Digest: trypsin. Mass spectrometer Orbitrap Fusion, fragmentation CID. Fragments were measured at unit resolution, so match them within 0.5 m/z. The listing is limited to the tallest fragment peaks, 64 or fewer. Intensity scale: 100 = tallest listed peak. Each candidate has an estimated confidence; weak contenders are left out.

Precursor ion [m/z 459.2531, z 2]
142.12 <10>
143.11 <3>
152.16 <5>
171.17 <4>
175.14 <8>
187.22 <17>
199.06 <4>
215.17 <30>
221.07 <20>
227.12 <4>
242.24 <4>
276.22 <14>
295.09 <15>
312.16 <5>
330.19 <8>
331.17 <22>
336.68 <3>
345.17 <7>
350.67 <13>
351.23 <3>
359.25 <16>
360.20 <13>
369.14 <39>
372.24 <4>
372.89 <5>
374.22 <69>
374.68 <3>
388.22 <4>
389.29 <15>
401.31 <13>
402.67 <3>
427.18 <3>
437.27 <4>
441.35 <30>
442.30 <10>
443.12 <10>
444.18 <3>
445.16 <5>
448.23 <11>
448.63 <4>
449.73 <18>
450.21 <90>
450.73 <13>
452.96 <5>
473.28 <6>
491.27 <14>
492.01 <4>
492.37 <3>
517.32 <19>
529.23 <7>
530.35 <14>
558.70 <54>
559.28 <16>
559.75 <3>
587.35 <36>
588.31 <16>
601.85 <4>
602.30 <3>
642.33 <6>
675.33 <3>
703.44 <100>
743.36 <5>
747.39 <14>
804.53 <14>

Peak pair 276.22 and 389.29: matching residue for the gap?
Difference 113.07, in line with leucine or isoleucine (L/I) (residue mass 113.08).

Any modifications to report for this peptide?
None to report.

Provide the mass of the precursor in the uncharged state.
With 1.00728 as the proton mass, (m/z − 1.00728) × 2 = 916.492 Da.

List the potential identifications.
LTDAQLTR
Assignment confidence: 99%

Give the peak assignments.
703.44 y6 | 450.21 p-H2O^2 | 215.17 b2 | 517.32 y4 | 187.22 a2 | 389.29 y3 | 276.22 y2 | 804.53 y7 | 401.31 b4 | 330.19 b3 | 175.14 y1 | 529.23 b5 | 642.33 b6 | 743.36 b7 | 312.16 b3-H2O | 372.24 y3-NH3

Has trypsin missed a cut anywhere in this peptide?
There are none.

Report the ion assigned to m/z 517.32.
What appears at m/z 517.32 is y4, namely the last 4 residues (QLTR), charge 1+.